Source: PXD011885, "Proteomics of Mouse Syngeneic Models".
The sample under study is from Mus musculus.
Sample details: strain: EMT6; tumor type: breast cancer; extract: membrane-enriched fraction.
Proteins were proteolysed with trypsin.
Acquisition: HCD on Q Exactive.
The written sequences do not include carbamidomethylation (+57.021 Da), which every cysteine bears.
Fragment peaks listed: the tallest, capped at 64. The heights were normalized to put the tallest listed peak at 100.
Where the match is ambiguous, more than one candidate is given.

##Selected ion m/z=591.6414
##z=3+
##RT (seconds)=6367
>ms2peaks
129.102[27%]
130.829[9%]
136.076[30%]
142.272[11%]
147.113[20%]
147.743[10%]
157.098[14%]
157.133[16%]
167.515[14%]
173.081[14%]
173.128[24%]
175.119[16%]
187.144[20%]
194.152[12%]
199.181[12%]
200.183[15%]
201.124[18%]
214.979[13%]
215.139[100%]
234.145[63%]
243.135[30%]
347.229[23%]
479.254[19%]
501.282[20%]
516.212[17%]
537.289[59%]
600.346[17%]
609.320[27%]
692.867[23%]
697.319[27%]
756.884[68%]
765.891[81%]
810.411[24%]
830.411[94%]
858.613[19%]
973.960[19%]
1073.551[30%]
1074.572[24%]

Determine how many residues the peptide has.
The peptide is 15 residues long.

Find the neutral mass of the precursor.
1771.902 Da. Working: subtract the proton mass 1.00728 from the m/z, then multiply by 3.

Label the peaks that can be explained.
{"y1": 147.113, "y2": 234.145, "y3": 347.229, "y5": 609.320, "y9": 1073.551, "y9++": 537.289, "y13++": 765.891, "y14++": 830.411, "b2": 243.135, "y1-H2O": 129.102, "y12-NH3++": 692.867, "y13-H2O++": 756.884, "a2": 215.139, "internal SL-CO": 173.128, "internal SL": 201.124}

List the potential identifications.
{"LEEQSLHDVLFDLSK": "99%"}